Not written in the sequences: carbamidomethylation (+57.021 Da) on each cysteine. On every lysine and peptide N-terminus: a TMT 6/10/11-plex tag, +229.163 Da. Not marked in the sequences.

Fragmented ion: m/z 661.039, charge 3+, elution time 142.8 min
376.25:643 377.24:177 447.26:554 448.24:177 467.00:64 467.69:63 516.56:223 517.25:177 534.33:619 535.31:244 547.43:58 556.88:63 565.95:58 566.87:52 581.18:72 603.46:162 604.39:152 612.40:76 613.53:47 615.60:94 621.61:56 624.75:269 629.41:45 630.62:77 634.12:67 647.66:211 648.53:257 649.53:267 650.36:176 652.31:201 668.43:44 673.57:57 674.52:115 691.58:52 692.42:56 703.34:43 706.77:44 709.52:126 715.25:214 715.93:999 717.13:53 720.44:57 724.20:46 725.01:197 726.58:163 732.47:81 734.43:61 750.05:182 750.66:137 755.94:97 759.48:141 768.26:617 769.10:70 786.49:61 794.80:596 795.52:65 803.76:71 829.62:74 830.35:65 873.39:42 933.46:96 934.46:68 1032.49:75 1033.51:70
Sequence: DNVDLFVQSSLSAK, almost certain, 99%
Formula: C82[13C]8H147N19[15N]2O28
Monoisotopic mass: 1980.0934 Da
From protein: Protein MMS22-like (MMS22L, Q6ZRQ5)
Fragment annotation: y1+ (376.25); y3+ (534.33); b12++ (768.26); y2+ (447.26); b9++ (624.75); y3+ iso1 (535.31); y4+ (647.66); y3-NH3+ or b7++ (517.25); y1+ iso1 (377.24); y2+ iso1 (448.24); b6+ (933.46); b9-H2O++ (615.60); b7+ (1032.49); b6+ iso1 (934.46); b5+ (786.49); y5+ (734.43); y4-H2O+ (629.41)

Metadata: The sample originates from Homo sapiens. Sample details: run type: fraction series; strain: Jurkat; material: cells; health: T-cell acute lymphoblastic leukemia cell line; time: 4 hours; tmt channels: vehicle (DMSO) x3, ALV1 1 µM, ALV2 1 µM; fraction: 3. Digested with trypsin. Acquisition details: instrument Orbitrap Fusion Lumos, fragmentation CID. Fragment tolerance: 0.5 m/z.